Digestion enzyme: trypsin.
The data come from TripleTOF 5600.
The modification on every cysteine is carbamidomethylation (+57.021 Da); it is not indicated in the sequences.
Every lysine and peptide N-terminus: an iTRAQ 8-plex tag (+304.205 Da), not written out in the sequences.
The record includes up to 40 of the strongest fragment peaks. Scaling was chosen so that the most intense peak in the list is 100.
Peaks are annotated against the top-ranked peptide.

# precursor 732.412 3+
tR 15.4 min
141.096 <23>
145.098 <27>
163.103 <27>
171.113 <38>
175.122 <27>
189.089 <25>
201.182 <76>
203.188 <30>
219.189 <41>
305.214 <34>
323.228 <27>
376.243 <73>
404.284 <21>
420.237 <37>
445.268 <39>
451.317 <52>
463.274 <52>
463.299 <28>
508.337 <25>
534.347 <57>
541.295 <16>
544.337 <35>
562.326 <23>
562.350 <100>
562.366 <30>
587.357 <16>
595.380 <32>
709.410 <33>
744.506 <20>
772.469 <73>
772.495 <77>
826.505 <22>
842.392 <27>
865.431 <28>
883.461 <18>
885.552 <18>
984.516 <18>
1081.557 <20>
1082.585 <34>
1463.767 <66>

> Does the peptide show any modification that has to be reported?
No, none.

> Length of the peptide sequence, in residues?
The peptide is 16 residues long.

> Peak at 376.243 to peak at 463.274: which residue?
Delta = 87.031; match: serine (S) (residue mass 87.032).

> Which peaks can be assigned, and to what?
305.214 → intact tag
376.243 → b1
445.268 → b2-H2O
451.317 → y1
463.274 → b2
508.337 → y2
534.347 → a3
541.295 → y8++
544.337 → b3-H2O
562.350 → b3
595.380 → y3
709.410 → y4
772.495 → b5
984.516 → y7

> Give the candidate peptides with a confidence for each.
  ASVPLIQTPTSSNSGK (confidence 99%)

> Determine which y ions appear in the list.
y1, y2, y3, y4, y7 and y8.

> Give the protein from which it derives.
mannosyl-glycoprotein endo-beta-N-acetylglucosaminidase (Ahy_A07g031812, A0A445C513), residues 347 to 362.

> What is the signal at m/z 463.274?
For m/z 463.274, the assignment is b2: the first 2 residues (AS), charge 1+.

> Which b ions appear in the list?
b1, b2, b3 and b5.